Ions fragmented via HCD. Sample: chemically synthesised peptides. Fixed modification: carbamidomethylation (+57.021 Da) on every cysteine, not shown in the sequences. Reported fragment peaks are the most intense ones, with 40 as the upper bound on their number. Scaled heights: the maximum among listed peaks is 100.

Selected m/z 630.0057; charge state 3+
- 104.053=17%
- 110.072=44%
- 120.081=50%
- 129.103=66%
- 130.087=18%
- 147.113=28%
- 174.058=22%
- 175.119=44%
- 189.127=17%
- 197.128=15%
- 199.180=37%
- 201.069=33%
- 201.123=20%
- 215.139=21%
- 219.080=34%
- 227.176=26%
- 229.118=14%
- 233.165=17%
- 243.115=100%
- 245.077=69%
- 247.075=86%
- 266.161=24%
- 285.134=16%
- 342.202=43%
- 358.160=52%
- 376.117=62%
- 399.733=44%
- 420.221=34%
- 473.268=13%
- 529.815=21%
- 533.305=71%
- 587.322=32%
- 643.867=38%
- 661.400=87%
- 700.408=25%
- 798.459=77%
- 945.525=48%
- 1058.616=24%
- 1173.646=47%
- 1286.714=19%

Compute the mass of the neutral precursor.
Applying (m/z − 1.00728) × 3 yields 1886.995 Da.

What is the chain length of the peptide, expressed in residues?
Residues: 16.

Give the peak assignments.
104.053	Imm-M
110.072	Imm-H
120.081	Imm-F
175.119	y1
197.128	internal LT-H2O
199.180	internal LL-CO
201.123	internal LD-CO
215.139	internal LT
219.080	a2
227.176	internal LL
229.118	internal LD
245.077	internal DE
247.075	b2
266.161	internal HK
285.134	internal FH
342.202	internal LLD
358.160	internal DEL
376.117	b3
399.733	y7++
420.221	y4
473.268	y8++
529.815	y9++
533.305	y5
587.322	y10++
643.867	y11++
661.400	y6
700.408	y12++
798.459	y7
945.525	y8
1058.616	y9
1173.646	y10
1286.714	y11

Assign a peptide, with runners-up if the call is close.
MDELLLDLFHKLTSGR
Certainty: firm

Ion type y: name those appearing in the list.
y1, y4, y5, y6, y7, y8, y9, y10, y11 and y12.

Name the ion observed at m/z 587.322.
m/z 587.322 is y10++: the last 10 residues (DLFHKLTSGR), charge 2+.

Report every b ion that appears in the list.
b2 and b3.